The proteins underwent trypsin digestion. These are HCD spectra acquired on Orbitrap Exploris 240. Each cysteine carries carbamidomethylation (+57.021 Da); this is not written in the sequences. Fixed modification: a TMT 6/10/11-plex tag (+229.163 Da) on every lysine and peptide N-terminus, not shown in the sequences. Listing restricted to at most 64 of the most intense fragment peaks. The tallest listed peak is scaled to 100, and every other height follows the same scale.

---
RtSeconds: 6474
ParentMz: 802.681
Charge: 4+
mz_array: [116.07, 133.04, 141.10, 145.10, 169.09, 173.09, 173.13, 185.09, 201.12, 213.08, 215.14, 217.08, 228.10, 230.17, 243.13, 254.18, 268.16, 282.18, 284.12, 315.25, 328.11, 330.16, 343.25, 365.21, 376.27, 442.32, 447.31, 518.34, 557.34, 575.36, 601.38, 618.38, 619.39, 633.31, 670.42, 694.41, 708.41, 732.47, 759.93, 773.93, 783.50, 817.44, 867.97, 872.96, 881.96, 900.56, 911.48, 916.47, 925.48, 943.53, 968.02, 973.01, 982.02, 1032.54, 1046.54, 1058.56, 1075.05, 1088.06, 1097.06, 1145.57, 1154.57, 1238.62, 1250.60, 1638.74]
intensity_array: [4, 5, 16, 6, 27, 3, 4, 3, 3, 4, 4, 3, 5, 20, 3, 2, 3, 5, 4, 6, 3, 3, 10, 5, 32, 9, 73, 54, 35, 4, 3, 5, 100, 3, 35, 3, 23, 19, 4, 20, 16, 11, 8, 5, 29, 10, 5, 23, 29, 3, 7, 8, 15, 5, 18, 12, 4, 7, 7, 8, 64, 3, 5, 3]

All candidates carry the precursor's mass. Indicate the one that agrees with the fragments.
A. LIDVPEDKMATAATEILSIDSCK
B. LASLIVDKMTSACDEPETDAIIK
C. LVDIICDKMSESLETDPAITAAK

C: LVDIICDKMSESLETDPAITAAK.

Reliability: 0.99
What each peak is:
| m/z | ion |
|---|---|
| 619.39 | y4 |
| 447.31 | y2 |
| 1154.57 | b16^2 |
| 518.34 | y3 |
| 557.34 | b3 |
| 670.42 | b4 |
| 376.27 | y1 |
| 925.48 | b12^2 |
| 881.96 | b11^2 |
| 169.09 | int. PA |
| 708.41 | b8^2 |
| 916.47 | b12-H2O^2 |
| 230.17 | cleaved tag |
| 773.93 | b9^2 |
| 732.47 | y5 |
| 1046.54 | b14^2 |
| 783.50 | b5 |
| 141.10 | int. PA-CO |
| 982.02 | b13^2 |
| 1058.56 | b7 |
| 817.44 | b10^2 |
| 900.56 | y7 |
| 343.25 | b1 |
| 442.32 | b2 |
| 1145.57 | b16-H2O^2 |
| 973.01 | b13-H2O^2 |
| 1097.06 | b15^2 |
| 1088.06 | b15-H2O^2 |
| 315.25 | a1 |
| 145.10 | int. TA-CO |
| 872.96 | b11-H2O^2 |
| 282.18 | int. PAI |
| 133.04 | immonium C(cam) |
| 213.08 | int. DP |
| 173.13 | int. SL-CO |
| 284.12 | int. DPA |
| 215.14 | int. IT |
| 217.08 | int. SE |
| 243.13 | int. LE |
| 943.53 | b6 |
| 173.09 | int. TA |
| 201.12 | int. SL |
| 601.38 | y4-H2O |
| 1238.62 | b18^2 |
| 330.16 | int. ESL |
| 185.09 | int. DP-CO |
| 633.31 | int. CDK |